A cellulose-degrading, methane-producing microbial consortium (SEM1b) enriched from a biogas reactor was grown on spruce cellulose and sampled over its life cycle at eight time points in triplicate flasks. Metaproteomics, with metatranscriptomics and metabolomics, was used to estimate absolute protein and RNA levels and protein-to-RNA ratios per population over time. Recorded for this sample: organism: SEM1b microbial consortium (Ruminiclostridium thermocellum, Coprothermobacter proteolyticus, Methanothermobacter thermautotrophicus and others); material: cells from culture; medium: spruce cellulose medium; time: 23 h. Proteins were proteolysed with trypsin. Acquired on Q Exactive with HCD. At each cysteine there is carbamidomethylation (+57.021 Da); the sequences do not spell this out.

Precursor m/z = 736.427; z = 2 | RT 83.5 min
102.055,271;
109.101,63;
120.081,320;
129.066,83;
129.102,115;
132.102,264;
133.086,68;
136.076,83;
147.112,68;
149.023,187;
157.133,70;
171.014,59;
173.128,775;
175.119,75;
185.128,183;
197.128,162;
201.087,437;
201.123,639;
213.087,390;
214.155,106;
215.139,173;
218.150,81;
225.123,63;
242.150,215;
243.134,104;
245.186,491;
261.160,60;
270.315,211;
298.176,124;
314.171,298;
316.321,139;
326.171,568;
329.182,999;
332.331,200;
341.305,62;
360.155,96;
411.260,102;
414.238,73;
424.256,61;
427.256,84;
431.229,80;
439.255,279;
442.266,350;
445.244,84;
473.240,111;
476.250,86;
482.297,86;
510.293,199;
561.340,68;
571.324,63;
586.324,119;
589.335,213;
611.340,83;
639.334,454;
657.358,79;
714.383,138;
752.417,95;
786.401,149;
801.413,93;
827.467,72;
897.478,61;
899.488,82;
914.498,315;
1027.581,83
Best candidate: SLQIFPDILAEIL, probability 0.99
Mods: none
Formula: C70H114N14O20
Share of listed intensity explained: 59%
Backbone bonds with an ion: 9 of 12
From protein: Small GTP-binding protein (Cthe_0042, A3DBF4)
Observed mass: 1470.839 Da
Order not fixed by the main ion series: S1-L2, P6-D7, A10-E11
Fragment matches: 329.182 is b3 | 173.128 is a2 | 201.123 is b2 | 326.171 is internal-PDI | 245.186 is y2 | 639.334 is internal-PDILAE | 442.266 is b4 | 120.081 is immonium F | 914.498 is b8 | 314.171 is internal-LAE | 439.255 is internal-PDIL | 102.055 is immonium E | 132.102 is y1 | 589.335 is b5 | 510.293 is internal-PDILA | 473.240 is internal-IFPD | 360.155 is internal-FPD | 801.413 is b7 | 427.256 is y4-H2O | 1027.581 is b9 | 561.340 is a5 | 571.324 is b5-H2O | 897.478 is b8-NH3 | 424.256 is b4-H2O